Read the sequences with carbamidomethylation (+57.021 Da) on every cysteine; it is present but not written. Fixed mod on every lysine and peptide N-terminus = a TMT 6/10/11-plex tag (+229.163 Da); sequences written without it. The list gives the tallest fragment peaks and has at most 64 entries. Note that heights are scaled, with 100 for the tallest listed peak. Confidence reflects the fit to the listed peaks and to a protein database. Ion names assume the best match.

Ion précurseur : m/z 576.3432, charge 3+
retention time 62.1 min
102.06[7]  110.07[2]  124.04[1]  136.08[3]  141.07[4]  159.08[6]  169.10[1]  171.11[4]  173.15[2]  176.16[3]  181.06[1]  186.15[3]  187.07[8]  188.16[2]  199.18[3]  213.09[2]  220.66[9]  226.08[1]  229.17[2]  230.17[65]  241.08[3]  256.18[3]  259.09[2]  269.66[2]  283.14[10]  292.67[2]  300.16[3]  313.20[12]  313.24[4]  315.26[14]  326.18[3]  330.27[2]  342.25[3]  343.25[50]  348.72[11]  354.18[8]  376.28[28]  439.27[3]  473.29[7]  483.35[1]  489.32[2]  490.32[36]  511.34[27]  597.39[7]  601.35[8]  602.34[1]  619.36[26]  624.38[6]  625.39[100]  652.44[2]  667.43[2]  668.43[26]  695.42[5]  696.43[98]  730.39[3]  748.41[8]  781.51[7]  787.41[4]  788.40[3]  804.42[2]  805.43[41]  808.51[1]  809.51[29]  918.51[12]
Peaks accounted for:
- y1, 376.28
- y2, 490.32
- y3, 619.36
- y4, 748.41
- y5, 805.43
- y6, 918.51
- b1, 343.25
- b3, 511.34
- b4, 625.39
- b5, 696.43
- b6, 809.51
- y2-NH3, 473.29
- y3-H2O, 601.35
- y3-NH3, 602.34
- y4-H2O, 730.39
- y5-H2O, 787.41
- y5-NH3, 788.40
- a1, 315.26
- a3, 483.35
- a4, 597.39
- a5, 668.43
- a6, 781.51
- GE-CO internal, 159.08
- PA internal, 169.10
- LG internal, 171.11
- GE internal, 187.07
- EE-H2O internal, 241.08
- EE internal, 259.09
- PAN internal, 283.14
- LGE internal, 300.16
- PANA internal, 354.18
- immonium E, 102.06
- tag ion, 230.17
Call: LPANALLGEENK
Chance of being right: 99%
Modifications: only the fixed ones | Elemental formula: C71[13C]8H133N17[15N]2O23 | Error: +2.7 ppm | Matched intensity: 86% | Backbone bonds with an ion: 10 of 11 | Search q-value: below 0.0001 | Source protein: Long-chain specific acyl-CoA dehydrogenase, mitochondrial (Acadl, P51174) | Residues: 268-279 | Species: Mus musculus | Observed mass: 1726.008 Da | Order not shown by the fragments: P2-A3

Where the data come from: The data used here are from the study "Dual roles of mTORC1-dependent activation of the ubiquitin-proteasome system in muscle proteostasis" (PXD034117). organism=Mus musculus. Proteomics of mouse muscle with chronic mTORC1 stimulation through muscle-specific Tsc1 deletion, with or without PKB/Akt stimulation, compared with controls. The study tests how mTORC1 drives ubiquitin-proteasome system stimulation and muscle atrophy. Sample conditions: material: skeletal muscle. Enzyme used for proteolysis: trypsin. The mass spectrometer used for acquisition was Q Exactive HF.